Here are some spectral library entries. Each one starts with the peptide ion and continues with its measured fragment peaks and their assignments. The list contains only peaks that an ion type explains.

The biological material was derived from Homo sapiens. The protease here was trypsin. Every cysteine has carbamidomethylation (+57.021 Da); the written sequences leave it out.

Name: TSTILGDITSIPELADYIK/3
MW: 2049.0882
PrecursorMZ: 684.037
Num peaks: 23
147.112 44 y1
161.093 30 a2
189.087 25 b2
272.125 45 b3-18
286.141 32 internal LGD
290.132 23 b3
340.188 29 internal IPE
385.206 52 b4-18
403.220 46 b4
423.261 44 y3
498.295 17 b5-18
516.305 18 b5
538.292 22 y4
609.325 51 y5
670.333 20 b7-18
688.346 64 b7
689.315 91 internal PELADY
722.409 134 y6
783.418 28 b8-18
801.441 26 b8
851.452 96 y7
948.504 999 y8
971.508 18 b10-18
Confidence: 99%

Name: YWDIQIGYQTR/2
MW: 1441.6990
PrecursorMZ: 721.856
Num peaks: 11
159.092 149 imm(W)
175.119 239 y1
322.155 296 a2
350.150 173 b2
465.177 376 b3
624.311 468 y5
737.395 447 y6
848.422 97 y7-17
865.453 684 y7
978.533 311 y8
1093.565 999 y9
Confidence: 99%

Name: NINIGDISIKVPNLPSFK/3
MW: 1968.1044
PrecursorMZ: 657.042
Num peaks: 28
147.113 58 y1
173.130 26 internal IS-28
183.113 122 internal IS-18
200.139 999 a2
201.123 44 internal IS
211.108 36 b2-17
228.135 297 b2
286.141 37 internal IGD
294.183 61 y2
342.177 127 b3
373.172 38 internal GDIS
400.184 58 internal NIGD
455.262 22 b4
478.265 291 y4
591.349 54 y5
615.372 24 y11^2+
671.913 38 y12^2+
705.387 21 y6
802.445 827 y7
884.479 18 y8-17
901.516 250 y8
1029.609 227 y9
1142.693 60 y10
1229.732 112 y11
1264.730 20 b12
1514.858 290 y14
1627.943 79 y15
1741.983 194 y16
Confidence: 99%

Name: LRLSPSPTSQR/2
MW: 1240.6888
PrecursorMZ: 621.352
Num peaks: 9
175.119 25 y1
253.166 32 b2-17
654.393 18 b6
772.394 42 y7
859.428 28 y8
972.510 44 y9
1039.587 10 a10
1067.586 14 b10
1241.697 999 precursor
Confidence: 99%